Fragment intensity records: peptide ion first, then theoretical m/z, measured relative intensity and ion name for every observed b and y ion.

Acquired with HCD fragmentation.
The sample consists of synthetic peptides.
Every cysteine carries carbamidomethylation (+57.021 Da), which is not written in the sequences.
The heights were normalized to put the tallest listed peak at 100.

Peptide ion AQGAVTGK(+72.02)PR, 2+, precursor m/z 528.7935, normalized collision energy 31
175.119	3	y1
200.103	47	b2
257.124	30	b3
272.172	11	y2
315.682	1	y5++
328.162	12	b4
427.230	2	b5
472.288	4	y3
528.278	14	b6
529.309	57	y4
585.299	1	b7
630.357	70	y5
729.425	39	y6
800.462	11	y7
857.484	100	y8
985.543	1	y9

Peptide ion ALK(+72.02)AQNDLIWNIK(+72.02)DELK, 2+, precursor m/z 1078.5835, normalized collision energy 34
147.113	25	y1
185.128	14	b2
385.245	100	b3
389.239	11	y3
456.282	22	b4
504.266	30	y4
704.383	42	y5
817.467	25	y6
931.509	43	y7
1117.589	72	y8
1230.673	30	y9
1343.757	15	y10
1572.827	12	y12

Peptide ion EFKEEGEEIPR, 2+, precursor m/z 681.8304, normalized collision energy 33
175.119	16	y1
272.172	37	y2
277.118	3	b2
385.256	17	y3
405.213	4	b3
514.298	15	y4
534.256	10	b4
543.775	48	y9++
617.309	10	y10++
643.341	7	y5
663.298	2	b5
700.362	65	y6
720.320	2	b6
829.405	76	y7
958.448	100	y8
1086.543	26	y9
1091.489	2	b9

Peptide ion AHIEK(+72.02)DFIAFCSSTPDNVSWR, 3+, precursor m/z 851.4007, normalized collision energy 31
175.119	36	y1
181.103	2	y2++
209.103	13	b2
226.119	3	b4++
322.187	12	b3
361.198	7	y2
383.690	2	b6++
437.214	21	y7++
448.230	20	y3
451.230	6	b4
457.224	47	b7++
487.738	5	y8++
513.766	12	b8++
531.254	1	y9++
547.299	6	y4
549.285	11	b9++
574.770	1	y10++
622.819	1	b10++
651.346	7	b5
661.342	27	y5
763.838	1	y13++
766.373	24	b6
776.369	12	y6
873.421	100	y7
888.917	1	b15++
893.914	2	y15++
913.441	52	b7
974.469	16	y8
1026.526	33	b8
1052.986	1	b18++
1061.501	15	y9
1097.563	37	b9
1148.533	30	y10
1241.079	1	y20++
1244.631	12	b10
1308.564	1	y11
1404.662	1	b11
1491.694	1	b12
1578.726	2	b13

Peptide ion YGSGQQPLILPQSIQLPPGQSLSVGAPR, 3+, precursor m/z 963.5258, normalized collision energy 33
175.119	25	y1
272.172	5	y2
400.230	4	y4
493.204	4	b5
534.793	8	y11++
583.320	52	y12++
586.331	4	y6
621.263	9	b6
786.447	4	y8
944.484	15	b9
971.527	12	y10
1057.568	24	b10
1068.580	25	y11
1165.632	100	y12
1278.716	7	y13
1282.679	4	b12
1406.775	6	y14

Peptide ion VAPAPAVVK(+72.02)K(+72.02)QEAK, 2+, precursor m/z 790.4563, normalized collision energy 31
147.113	33	y1
171.113	23	b2
218.150	33	y2
268.166	59	b3
339.203	23	b4
347.193	6	y3
436.255	16	b5
475.251	16	y4
507.293	8	b6
537.314	8	y8++
572.832	1	y9++
606.361	4	b7
621.359	100	y10++
656.877	16	y11++
675.367	23	y5
705.404	42	y12++
740.922	6	y13++
875.483	34	y6
974.552	57	y7
1073.620	16	y8
1144.657	8	y9
1241.710	81	y10
1312.747	13	y11
1409.800	8	y12

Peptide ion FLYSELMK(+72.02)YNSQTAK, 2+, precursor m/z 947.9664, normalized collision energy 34
147.113	31	y1
218.150	13	y2
261.160	100	b2
319.198	25	y3
424.223	14	b3
447.256	13	y4
511.255	10	b4
534.288	51	y5
640.298	8	b5
648.331	49	y6
753.382	6	b6
811.394	98	y7
1011.511	75	y8
1142.551	83	y9
1255.635	53	y10
1384.678	20	y11
1471.710	37	y12
1634.773	20	y13

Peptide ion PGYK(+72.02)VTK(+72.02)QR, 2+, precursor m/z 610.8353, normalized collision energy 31
155.081	65	b2
175.119	29	y1
303.178	15	y2
318.145	31	b3
452.267	6	y6++
503.294	22	y3
518.261	56	b4
533.798	12	y7++
562.309	2	y8++
604.341	78	y4
617.329	23	b5
703.410	100	y5
718.377	3	b6
903.526	52	y6
918.493	1	b7
1046.552	1	b8
1066.589	27	y7
1123.611	61	y8

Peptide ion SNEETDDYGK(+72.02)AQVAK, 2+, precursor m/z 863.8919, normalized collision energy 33
147.113	83	y1
202.082	100	b2
218.150	28	y2
317.218	28	y3
331.125	46	b3
445.277	38	y4
516.314	58	y5
773.452	36	y7
820.376	45	y14++
936.515	37	y8
1051.542	39	y9

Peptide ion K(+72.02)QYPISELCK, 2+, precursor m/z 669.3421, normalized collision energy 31
147.113	14	y1
307.143	1	y2
329.182	100	b2
420.228	1	y3
492.245	36	b3
549.270	36	y4
589.298	1	b4
702.382	2	b5
918.457	3	b7
1031.541	1	b8

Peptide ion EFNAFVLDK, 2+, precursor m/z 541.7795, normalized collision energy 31
147.113	52	y1
237.650	1	y4++
262.140	93	y2
277.118	16	b2
346.703	1	y6++
375.224	100	y3
391.161	7	b3
403.724	1	y7++
462.198	2	b4
474.292	87	y4
609.267	2	b5
621.361	70	y5
692.398	47	y6
806.441	59	y7
821.419	1	b7
953.509	4	y8

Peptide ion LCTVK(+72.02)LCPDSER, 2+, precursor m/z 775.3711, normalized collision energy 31
175.119	60	y1
274.122	2	b2
304.162	15	y2
391.194	48	y3
474.238	6	b4
506.221	10	y4
603.273	100	y5
638.814	6	y10++
674.354	2	b5
688.315	5	b11++
1044.522	3	b8
1436.651	1	y11